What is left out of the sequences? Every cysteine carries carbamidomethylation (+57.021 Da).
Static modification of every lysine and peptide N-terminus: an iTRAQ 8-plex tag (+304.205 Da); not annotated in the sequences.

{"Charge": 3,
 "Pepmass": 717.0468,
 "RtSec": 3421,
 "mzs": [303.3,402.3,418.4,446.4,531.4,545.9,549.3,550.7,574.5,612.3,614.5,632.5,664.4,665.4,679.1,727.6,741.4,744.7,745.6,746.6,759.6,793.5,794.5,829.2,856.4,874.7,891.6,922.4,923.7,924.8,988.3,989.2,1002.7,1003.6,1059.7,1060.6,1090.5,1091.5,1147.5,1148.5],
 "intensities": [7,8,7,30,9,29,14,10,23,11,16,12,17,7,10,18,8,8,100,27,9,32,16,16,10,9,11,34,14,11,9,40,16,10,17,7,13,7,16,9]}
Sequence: LLTLPCGPAEEDFVQR
Est. probability: 0.99
Theoretical neutral mass: 2148.1192 Da
Matched intensity: 75%
Bond coverage: 13 of 15
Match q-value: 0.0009
Source protein: Small ribosomal subunit protein uS9m (Mrps9, A6INQ7)
Precursor neutral mass: 2148.119 Da
Explained peaks: 303.3 is y2, 402.3 is y3, 418.4 is b1, 531.4 is b2, 545.9 is y9(2+), 549.3 is y4, 574.5 is y10(2+), 614.5 is b3-H2O or b9(2+), 632.5 is b3, 664.4 is y5, 665.4 is y5 13C, 679.1 is b10(2+), 727.6 is b4-H2O, 745.6 is b4, 746.6 is b4 13C, 759.6 is y13(2+), 793.5 is y6, 794.5 is y6 13C, 874.7 is b13(2+), 922.4 is y7, 988.3 is b15(2+), 1002.7 is b6, 1003.6 is b6 13C, 1059.7 is b7, 1060.6 is b7 13C, 1090.5 is y9, 1091.5 is y9 13C, 1147.5 is y10, 1148.5 is y10 13C

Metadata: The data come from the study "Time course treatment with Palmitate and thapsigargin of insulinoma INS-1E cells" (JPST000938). Taxon: Rattus rattus. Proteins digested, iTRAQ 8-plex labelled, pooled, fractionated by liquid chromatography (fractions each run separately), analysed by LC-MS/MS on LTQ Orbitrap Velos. Sample conditions: material: INS-1E insulinoma cells; strain: INS-1E. enzyme=trypsin. Instrument = LTQ Orbitrap Velos; fragmentation = CID. Fragment masses are of low resolution, good to about 0.5 m/z.